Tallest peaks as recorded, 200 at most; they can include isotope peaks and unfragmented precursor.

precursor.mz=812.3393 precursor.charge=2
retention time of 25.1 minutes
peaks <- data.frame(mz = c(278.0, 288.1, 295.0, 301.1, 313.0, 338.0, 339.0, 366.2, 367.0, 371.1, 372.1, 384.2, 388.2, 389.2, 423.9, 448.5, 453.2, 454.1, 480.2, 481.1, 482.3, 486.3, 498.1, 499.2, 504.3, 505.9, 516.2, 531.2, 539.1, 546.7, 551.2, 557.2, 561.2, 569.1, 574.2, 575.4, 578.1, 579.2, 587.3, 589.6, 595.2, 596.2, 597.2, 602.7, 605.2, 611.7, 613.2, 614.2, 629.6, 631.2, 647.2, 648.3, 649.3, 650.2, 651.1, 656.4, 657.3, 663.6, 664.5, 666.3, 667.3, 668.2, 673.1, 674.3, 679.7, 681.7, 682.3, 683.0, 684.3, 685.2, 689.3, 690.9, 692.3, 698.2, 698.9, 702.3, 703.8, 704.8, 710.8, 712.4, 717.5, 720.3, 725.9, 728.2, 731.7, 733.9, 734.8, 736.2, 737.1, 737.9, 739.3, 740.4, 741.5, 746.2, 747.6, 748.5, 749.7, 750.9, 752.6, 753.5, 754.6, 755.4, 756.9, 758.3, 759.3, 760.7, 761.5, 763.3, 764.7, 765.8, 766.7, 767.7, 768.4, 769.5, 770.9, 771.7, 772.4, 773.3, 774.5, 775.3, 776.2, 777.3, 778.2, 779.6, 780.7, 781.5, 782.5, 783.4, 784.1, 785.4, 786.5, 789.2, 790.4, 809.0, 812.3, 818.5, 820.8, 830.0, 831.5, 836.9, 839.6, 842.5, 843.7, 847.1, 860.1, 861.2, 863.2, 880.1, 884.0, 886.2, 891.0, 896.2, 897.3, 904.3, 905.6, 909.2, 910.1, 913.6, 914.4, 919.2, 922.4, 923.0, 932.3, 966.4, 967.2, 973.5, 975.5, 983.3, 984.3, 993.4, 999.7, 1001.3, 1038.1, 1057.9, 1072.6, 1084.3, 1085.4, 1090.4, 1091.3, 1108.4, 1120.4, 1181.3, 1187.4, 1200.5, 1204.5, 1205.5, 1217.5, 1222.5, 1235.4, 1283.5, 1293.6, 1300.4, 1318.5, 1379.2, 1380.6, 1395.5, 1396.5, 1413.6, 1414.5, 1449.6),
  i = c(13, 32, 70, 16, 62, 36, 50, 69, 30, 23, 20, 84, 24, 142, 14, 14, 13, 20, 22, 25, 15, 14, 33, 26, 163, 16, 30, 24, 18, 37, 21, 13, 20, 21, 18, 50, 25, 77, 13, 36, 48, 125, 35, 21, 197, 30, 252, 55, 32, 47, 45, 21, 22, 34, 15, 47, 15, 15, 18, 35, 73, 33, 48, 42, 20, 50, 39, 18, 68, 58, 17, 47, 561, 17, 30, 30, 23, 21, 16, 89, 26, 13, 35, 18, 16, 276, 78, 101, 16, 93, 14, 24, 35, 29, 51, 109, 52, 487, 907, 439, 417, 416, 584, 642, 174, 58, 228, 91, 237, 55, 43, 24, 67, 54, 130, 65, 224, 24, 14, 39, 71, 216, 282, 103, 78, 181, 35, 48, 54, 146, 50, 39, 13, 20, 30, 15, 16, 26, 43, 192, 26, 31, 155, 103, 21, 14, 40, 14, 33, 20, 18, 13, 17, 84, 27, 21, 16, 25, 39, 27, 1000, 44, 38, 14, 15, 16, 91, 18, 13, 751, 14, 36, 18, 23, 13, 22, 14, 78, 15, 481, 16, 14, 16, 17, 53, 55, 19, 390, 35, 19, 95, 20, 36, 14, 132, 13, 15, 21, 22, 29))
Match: ENSANDADDSTDTIR
How sure: 99%
Modified residues: none | Theoretical neutral mass: 1622.6656 Da | Error: -1.0 ppm | Cleavages seen: 12 of 14 | Residues the ladder does not order: E1-N2
Peak labels: 288.1 -> y2 | 313.0 -> b3-18 | 384.2 -> b4-18 | 389.2 -> y3 | 498.1 -> b5-18 | 504.3 -> y4 | 516.2 -> b5 | 605.2 -> y5 | 613.2 -> b6-18 | 631.2 -> b6 | 684.3 -> b7-18 | 692.3 -> y6 | 702.3 -> b7 | 904.3 -> y8-18 or a9 | 922.4 -> y8 | 932.3 -> b9 | 975.5 -> y9-18 | 993.4 -> y9 | 1001.3 -> b10-18 | 1090.4 -> y10-18 | 1091.3 -> y10-18 isotope | 1108.4 -> y10 | 1204.5 -> y11-18 | 1222.5 -> y11 | 1235.4 -> b12 | 1293.6 -> y12 | 1318.5 -> b13-18 | 1380.6 -> y13 | 1449.6 -> b14

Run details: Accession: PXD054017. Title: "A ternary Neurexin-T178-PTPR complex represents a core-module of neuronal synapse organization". The study covers Mus musculus and Rattus norvegicus. Experimental condition: material: brain membrane fraction; treatment: affinity purification with anti-TAFA1; method: Orbitrap Elite, CID top10. Cleaved with trypsin. Acquired with CID fragmentation. MS2 resolution: low (0.5 m/z tolerance).